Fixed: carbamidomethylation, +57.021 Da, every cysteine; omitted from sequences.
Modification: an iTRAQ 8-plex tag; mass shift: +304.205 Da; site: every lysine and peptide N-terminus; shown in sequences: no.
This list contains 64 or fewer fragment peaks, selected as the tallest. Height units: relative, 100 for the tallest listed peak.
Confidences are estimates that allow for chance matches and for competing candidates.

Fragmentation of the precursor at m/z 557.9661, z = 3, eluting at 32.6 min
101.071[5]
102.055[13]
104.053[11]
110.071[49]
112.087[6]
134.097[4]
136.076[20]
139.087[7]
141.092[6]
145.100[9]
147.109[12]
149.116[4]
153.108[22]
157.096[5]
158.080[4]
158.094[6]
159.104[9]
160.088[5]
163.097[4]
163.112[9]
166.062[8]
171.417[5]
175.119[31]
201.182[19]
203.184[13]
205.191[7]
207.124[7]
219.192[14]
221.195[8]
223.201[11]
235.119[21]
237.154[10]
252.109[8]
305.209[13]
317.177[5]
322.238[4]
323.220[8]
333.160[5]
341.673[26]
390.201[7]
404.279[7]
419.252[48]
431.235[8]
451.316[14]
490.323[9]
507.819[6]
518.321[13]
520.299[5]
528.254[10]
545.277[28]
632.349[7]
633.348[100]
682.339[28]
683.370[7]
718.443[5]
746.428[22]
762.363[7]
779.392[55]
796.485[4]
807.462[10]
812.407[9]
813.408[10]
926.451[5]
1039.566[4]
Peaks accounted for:
175.119  y1
431.235  y3
545.277  y4
682.339  y5
341.673  y5^2
779.392  y6
390.201  y6^2
926.451  y7
419.252  b1
518.321  b2
633.348  b3
746.428  b4
158.094  y1-17
528.254  y4-17
333.160  y5-17^2
762.363  y6-17
490.323  a2
207.124  internal PH-28
235.119  internal PH
252.109  internal HN
101.071  immonium Q
110.071  immonium H
112.087  immonium R-17
Possible identities:
1. NVDLFPHNQQR 0.99
Molecular formula: C66[13C]7H114N23[15N]O21 | Theoretical neutral mass: 1670.8796 Da | Mass error: -1.8 ppm | Intensity explained: 58% | Bonds covered: 9 of 10 | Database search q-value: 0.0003 | Precursor neutral mass: 1670.876 Da

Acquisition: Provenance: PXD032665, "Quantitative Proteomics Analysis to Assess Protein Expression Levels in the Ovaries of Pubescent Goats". Taxon: Capra hircus. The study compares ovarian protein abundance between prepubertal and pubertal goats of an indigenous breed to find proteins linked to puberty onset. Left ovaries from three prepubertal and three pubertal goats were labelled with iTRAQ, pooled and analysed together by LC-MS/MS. Digest: trypsin. MS/MS acquired on Q Exactive HF.